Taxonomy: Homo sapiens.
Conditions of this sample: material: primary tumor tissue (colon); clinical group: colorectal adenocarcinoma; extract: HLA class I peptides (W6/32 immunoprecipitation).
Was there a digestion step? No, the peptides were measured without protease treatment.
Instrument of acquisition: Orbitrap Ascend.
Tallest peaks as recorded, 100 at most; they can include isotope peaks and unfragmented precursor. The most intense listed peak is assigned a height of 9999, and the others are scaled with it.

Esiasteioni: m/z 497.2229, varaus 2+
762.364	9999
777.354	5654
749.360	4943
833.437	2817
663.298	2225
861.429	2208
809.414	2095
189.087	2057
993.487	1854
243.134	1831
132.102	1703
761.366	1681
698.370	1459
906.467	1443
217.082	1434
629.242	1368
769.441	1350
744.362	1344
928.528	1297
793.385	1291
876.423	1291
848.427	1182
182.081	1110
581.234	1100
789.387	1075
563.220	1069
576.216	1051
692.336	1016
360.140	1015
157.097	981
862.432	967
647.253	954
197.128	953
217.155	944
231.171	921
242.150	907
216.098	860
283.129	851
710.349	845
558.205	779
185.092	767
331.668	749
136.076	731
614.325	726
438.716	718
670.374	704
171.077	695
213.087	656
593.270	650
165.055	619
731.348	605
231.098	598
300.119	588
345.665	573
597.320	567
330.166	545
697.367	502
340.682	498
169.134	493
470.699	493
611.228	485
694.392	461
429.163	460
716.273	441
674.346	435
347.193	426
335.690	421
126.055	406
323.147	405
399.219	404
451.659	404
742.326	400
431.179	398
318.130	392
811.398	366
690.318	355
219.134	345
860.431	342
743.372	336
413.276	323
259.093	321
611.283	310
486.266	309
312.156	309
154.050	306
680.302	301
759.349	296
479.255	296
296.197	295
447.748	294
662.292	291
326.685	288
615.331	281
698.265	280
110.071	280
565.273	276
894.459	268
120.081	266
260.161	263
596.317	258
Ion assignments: 132.102 (y1), 189.087 (a2), 217.082 (b2), 242.150 (y2-18), 243.134 (y2-17), 260.161 (y2), 300.119 (b3-18), 318.130 (b3), 330.166 (y3-17), 347.193 (y3), 360.140 (internal ETE), 429.163 (b4-18), 431.179 (internal TEEA), 558.205 (b5-18), 576.216 (b5), 629.242 (b6-18), 647.253 (b6), 716.273 (b7-18), 759.349 (y7-18)
First choice: SETEEASQL (0.99)
Modified residues: none
Error: +1.4 ppm
Source protein: Ribosome-binding protein 1 (RRBP1, Q9P2E9)
Protein's organism: Homo sapiens
Precursor neutral mass: 992.431 Da
Likely interfering peptide: SPDGSHPVVV (2+), giving 185.092 (b2), 217.155 (y2), 413.276 (y4), 581.234 (b6), 694.392 (y7), 777.354 (b8), 809.414 (y8), 876.423 (b9), 906.467 (y9)